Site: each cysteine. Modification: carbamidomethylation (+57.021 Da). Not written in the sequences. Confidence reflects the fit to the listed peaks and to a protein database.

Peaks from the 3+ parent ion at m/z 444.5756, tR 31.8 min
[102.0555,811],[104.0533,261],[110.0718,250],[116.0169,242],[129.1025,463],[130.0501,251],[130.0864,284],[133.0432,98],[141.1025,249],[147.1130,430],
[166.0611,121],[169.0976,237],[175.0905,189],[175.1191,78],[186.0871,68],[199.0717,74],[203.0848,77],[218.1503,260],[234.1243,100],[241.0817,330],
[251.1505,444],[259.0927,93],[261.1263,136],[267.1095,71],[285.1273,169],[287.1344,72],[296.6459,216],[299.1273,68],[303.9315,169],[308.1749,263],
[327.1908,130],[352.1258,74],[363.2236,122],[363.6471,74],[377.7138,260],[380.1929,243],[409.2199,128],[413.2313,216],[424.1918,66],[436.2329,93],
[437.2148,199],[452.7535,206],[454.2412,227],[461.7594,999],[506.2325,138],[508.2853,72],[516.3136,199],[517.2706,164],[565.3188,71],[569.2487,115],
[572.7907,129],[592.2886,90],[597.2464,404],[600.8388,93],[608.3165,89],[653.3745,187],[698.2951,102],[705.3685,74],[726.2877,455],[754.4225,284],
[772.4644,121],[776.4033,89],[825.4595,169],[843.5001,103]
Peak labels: 104.0533 Imm-M, 129.1025 y1-H2O, 130.0864 y1-NH3, 147.1130 y1, 175.0905 a2, 203.0848 b2, 565.3188 y11^2, 600.8388 y12^2, 772.4644 y7, 843.5001 y8
Putative IDs: {"MATNAAAQNAIKK": "90%"}
Mods: none; Molecular formula: C55H98N18O18S; Theoretical neutral mass: 1330.7027 Da; Precursor mass error: +1.7 ppm; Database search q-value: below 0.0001
Probable second peptide in the scan: IHEGCEEPATHNALAK [z=4] - 218.1503 y2, 251.1505 b2, 380.1929 b3, 437.2148 b4, 516.3136 y5, 597.2464 b5, 653.3745 y6, 726.2877 b6, 754.4225 y7, 825.4595 y8

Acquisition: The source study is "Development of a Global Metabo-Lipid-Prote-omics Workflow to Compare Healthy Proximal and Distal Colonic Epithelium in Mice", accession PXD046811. Organism: Mus musculus. Sample conditions: genotype: wild type; health: healthy. Digest: trypsin. Measured on Q Exactive HF-X (HCD).